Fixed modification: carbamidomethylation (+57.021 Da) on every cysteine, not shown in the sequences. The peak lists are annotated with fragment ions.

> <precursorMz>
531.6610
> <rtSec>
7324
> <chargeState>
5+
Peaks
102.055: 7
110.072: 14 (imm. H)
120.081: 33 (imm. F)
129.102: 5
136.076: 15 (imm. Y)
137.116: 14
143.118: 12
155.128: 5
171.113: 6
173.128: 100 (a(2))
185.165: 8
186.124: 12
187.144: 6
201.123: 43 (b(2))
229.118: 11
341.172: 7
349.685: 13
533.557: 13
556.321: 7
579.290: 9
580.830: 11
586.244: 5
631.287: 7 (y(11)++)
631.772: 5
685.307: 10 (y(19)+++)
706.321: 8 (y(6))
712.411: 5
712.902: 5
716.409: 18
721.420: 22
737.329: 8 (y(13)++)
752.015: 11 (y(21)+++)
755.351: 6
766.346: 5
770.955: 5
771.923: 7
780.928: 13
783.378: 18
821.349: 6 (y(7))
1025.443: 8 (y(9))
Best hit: SLSLSLADSGHLPDVHGFN[+0.9840]SYGSHR
Confidence in the match: good
Also possible: nothing close
PTMs: deamidation on N19; Calculated mass: 2653.2521 Da; Precursor mass error: +6.2 ppm; Backbone bonds with an ion: 8 of 24; Protein's organism: Homo sapiens; Neutral mass: 2653.269 Da; Stretches of unproven order: S1-L2, S3-L4, S5-L6, A7-L12, P13-D14, V15-H16, G17-F18, S20-R25

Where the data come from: The biological material was derived from Homo sapiens. Sample details: material: prostate tissue, FFPE radical prostatectomy; extract: whole cell protein extract, FASP digest; method: super-SILAC spike-in, SAX fractionation, Q Exactive. Protease for the digest: trypsin. MS/MS fragmentation: HCD.